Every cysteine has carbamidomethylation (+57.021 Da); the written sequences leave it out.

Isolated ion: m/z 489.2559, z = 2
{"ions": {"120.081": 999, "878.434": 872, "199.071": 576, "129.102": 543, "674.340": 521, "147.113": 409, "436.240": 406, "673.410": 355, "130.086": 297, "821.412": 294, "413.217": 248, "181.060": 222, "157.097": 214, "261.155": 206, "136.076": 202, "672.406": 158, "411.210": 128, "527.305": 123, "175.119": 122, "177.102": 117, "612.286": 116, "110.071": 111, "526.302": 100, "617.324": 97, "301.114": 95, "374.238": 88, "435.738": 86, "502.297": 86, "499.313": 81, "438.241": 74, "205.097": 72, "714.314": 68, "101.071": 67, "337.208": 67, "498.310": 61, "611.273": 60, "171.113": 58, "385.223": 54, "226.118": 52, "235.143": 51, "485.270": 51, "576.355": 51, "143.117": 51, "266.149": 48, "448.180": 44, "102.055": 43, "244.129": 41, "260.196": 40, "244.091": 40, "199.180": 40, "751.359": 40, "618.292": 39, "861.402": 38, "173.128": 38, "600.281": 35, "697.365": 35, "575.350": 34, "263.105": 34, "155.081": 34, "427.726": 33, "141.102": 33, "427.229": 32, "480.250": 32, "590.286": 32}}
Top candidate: VGFGDQINK - confident, 99%
Modified residues: none | Elemental formula: C43H68N12O14 | Theoretical neutral mass: 976.4978 Da | Error: -0.6 ppm | Backbone bonds with an ion: 8 of 8 | Neutral mass: 976.497 Da
Fragment annotation: y1 (147.113); y2 (261.155); y3 (374.238); y4 (502.297); y5 (617.324); y6 (674.340); y7 (821.412); y7 2+ (411.210); y8 (878.434); b2 (157.097); y1-NH3 (130.086); y2-NH3 (244.129); y4-NH3 (485.270); y8-NH3 (861.402); a2 (129.102); parent-H2O 2+ (480.250); internal-GF-CO (177.102); internal-GF (205.097); internal-DQ (244.091); internal-GDQ (301.114); internal-FGDQ (448.180); Q immonium (101.071); F immonium (120.081)

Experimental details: Origin (species): Homo sapiens. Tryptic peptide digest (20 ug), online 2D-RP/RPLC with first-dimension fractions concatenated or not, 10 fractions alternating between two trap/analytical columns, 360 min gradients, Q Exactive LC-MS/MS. Experimental condition: fraction: 01. Fragmentation used: HCD.